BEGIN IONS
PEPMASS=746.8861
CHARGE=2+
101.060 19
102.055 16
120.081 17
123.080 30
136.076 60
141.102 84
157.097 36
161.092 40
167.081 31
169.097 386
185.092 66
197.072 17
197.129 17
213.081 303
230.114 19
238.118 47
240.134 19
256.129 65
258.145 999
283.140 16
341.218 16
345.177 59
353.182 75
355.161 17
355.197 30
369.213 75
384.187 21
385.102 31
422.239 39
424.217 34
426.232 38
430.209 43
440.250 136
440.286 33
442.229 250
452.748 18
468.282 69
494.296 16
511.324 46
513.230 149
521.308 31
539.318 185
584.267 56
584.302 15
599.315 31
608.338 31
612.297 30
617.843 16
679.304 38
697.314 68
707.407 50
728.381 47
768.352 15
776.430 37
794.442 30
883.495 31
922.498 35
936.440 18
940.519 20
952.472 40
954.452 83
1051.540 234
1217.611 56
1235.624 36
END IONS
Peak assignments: 161.09 y2+ +AA, 258.15 y3+ +P, 345.18 y4+ +S, 442.23 y5+ +P, 954.45 y10+, 197.13 b2+ +VP, 355.20 b4+ +SA, 468.28 b5+ +L, 539.32 b6+ +A, 707.41 b8+ +PA, 794.44 b9+ +S, 922.50 b10+ +Q, 1051.54 b11+ +E, 1235.62 b13+ +PS, 240.13 y3-H2O+, 424.22 y5-H2O+, 768.35 y8-H2O+, 936.44 y10-H2O+, 521.31 b6-H2O+, 776.43 b9-H2O+, 1217.61 b13-H2O+, 440.29 a5+, 511.32 a6+, 141.10 int AP-CO, 157.10 int PS-CO, 167.08 int PS-H2O, 169.10 int AP, 185.09 int PS, 238.12 int PSA-H2O, 256.13 int PSA, 353.18 int PSPA, 355.16 int QEP, 369.21 int PSAL, 384.19 int PASQ, 440.25 int PSALA, 513.23 int PASQE, 102.06 immonium E
Hits:
1. VPSALAPASQEPSPAA: almost certain, 99%
Formula: C65H105N17O23; Calculated monoisotopic mass: 1491.7569 Da; Precursor mass error: +0.5 ppm; Intensity explained: 77%; Cleavages seen: 11 of 15; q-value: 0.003; From protein: Dynamin-1-like protein (DNM1L, O00429); Position in protein: 536-551; Order not shown by the fragments: V1-P2, S3-A4, P7-A8

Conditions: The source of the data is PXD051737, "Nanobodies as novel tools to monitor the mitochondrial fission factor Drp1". Taxonomy: Homo sapiens. Experimental condition: strain: U2OS; material: cell lysate pull-down (bound fraction); extract: nanotrap immunoprecipitation. The proteins underwent trypsin digestion. What were the spectra measured on? Q Exactive HF. Fragment peaks have been charge-reduced to 1+ wherever their charge could be determined.